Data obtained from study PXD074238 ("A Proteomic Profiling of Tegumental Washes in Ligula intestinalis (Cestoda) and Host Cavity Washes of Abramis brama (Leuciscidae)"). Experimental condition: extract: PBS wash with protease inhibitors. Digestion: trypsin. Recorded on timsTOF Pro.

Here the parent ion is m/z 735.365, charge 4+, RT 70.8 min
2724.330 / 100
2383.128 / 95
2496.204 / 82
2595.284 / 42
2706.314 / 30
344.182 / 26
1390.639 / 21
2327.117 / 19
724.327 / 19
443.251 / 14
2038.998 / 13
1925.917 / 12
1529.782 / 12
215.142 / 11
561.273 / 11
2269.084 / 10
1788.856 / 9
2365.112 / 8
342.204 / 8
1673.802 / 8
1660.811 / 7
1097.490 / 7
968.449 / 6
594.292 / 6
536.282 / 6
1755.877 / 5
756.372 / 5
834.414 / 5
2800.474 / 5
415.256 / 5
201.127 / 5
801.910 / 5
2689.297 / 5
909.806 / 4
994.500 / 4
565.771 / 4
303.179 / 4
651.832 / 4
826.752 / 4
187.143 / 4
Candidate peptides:
1. TIEVIGGTELHDATIHGVEMLYAAQRN - probable, 85%
2. none of these - unlikely, 15%
Modifications: none; Share of listed intensity explained: 71%; Cleavages seen: 9 of 26; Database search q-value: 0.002; Precursor neutral mass: 2937.431 Da; Order taken from the database: T1-I2, T8-E9, D12-A13, T14-N27
Annotated peaks: 2724.330 = y25, 2383.128 = y22, 2496.204 = y23, 2595.284 = y24, 2706.314 = y25-H2O, 344.182 = b3, 443.251 = b4, 2038.998 = y18, 1925.917 = y17, 215.142 = b2, 2269.084 = y20, 1788.856 = y16, 2365.112 = y22-H2O, 801.910 = y14++, 187.143 = a2